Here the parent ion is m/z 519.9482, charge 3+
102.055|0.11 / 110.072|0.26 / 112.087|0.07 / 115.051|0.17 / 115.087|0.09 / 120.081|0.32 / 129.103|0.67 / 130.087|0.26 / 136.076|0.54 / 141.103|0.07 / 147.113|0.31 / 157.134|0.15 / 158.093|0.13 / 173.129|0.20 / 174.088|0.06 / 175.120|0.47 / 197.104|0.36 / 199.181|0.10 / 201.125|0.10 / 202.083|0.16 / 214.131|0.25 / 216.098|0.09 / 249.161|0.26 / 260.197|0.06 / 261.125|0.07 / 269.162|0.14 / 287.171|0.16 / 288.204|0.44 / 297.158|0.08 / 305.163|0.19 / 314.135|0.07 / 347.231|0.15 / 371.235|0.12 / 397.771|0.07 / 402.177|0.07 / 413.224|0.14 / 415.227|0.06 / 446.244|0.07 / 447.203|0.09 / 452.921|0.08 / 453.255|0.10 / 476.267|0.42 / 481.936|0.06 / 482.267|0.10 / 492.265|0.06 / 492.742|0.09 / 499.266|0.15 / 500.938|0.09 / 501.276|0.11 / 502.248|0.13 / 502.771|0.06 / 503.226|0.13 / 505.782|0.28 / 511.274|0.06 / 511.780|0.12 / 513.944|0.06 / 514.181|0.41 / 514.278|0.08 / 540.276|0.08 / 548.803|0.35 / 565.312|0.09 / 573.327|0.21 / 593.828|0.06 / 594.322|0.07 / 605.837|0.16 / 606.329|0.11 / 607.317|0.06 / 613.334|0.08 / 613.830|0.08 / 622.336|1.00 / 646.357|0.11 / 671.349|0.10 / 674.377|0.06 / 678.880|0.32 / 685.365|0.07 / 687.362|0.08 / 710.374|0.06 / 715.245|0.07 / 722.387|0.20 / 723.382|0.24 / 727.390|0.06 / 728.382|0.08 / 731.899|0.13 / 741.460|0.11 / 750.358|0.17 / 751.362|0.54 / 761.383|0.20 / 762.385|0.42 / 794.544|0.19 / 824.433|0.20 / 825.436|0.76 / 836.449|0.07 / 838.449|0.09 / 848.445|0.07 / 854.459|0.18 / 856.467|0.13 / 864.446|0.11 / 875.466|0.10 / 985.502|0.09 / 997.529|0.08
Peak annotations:
| m/z | ion |
|---|---|
| 147.11 | y1 +K |
| 260.20 | y2 +L |
| 347.23 | y3 +S |
| 476.27 | y4 +E |
| 573.33 | y5 +P |
| 287.17 | y5(2+) |
| 997.53 | y8 +MRH |
| 499.27 | y8(2+) |
| 548.80 | y9(2+) +V |
| 622.34 | y10(2+) +F |
| 678.88 | y11(2+) +L |
| 452.92 | y11(3+) |
| 722.39 | y12(2+) +S |
| 500.94 | y13(3+) +G |
| 115.05 | b2 +GG |
| 202.08 | b3 +S |
| 848.45 | b8 |
| 985.50 | b9 +H |
| 129.10 | y1-H2O |
| 130.09 | y1-NH3 |
| 613.33 | y10-H2O(2+) |
| 613.83 | y10-NH3(2+) |
| 297.16 | b4-H2O |
| 174.09 | a3 |
| 513.94 | precursor-H2O(3+) |
| 514.28 | precursor-NH3(3+) |
| 314.14 | internal PES |
| 102.06 | immonium E |
| 110.07 | immonium H |
| 112.09 | immonium R-NH3 |
| 120.08 | immonium F |
| 453.26 | y11(3+)+i |
| 501.28 | y13(3+)+i |
ID: GGSLFVMRHPESLK
Probability correct: 99%
Formula: C69H112N20O19S
Monoisotopic mass: 1556.8133 Da
Mass error: +6.1 ppm
Bonds covered: 12 of 13
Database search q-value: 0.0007
Source protein: CO-methylating acetyl-CoA synthase corrinoid iron-sulfur protein small subunit /acetyl-CoA decarbonylase/synthase delta subunit (SAMN02745219_00977, A0A1M6DMW6)
Protein positions: 288-301
Observed mass: 1556.823 Da
Cleavage: one end was not made by the enzyme
Stretches of unproven order: M7-R8

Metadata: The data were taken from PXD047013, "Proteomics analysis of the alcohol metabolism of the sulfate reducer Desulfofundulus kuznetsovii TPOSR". The sample derives from Desulfofundulus sp. TPOSR. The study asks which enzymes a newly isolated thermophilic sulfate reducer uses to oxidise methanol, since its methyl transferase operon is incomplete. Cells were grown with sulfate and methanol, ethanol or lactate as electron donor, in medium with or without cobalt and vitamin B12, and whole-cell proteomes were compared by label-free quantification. Sample conditions: strain: TPOSR (DSM 110707); genome: GCF_011393055.1; material: cells; treatment: lactate (20 mM) as electron donor; time: mid-exponential phase. The protease used was trypsin. Instrument: Orbitrap Exploris 480 (fragmentation by HCD).